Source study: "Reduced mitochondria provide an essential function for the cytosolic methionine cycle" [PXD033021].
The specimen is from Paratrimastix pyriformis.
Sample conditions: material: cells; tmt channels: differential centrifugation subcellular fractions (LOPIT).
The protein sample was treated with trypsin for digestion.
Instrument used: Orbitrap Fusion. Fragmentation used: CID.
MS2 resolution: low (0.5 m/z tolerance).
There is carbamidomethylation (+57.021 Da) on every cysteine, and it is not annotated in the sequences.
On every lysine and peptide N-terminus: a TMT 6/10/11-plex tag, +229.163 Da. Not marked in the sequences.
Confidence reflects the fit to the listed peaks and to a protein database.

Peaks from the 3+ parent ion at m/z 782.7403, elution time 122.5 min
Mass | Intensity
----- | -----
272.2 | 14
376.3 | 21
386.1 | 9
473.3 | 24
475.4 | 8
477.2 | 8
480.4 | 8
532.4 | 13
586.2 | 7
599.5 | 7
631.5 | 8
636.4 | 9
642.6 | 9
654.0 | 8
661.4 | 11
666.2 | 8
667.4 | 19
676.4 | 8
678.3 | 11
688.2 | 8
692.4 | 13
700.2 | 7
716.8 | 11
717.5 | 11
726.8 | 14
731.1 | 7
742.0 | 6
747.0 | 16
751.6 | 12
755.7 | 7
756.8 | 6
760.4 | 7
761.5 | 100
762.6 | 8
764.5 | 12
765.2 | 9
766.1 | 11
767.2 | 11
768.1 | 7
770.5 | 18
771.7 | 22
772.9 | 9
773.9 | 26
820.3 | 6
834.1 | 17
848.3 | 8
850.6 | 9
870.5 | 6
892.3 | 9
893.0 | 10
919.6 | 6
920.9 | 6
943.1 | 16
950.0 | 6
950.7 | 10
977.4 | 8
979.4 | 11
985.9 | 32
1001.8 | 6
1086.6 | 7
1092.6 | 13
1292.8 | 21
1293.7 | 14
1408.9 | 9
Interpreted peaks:
y_6 678.3
y_12²⁺ 688.2
b_5 700.2
b_15²⁺ 892.3
b_19²⁺ 1086.6
Putative peptide: AIASQALSIFGDHQDVM(+15.99)AAR
Estimated probability: 90%
PTMs: oxidation on M17 | Molecular formula: C98[13C]4H165N28[15N]O32S | Theoretical neutral mass: 2345.2001 Da | Share of listed intensity explained: 5%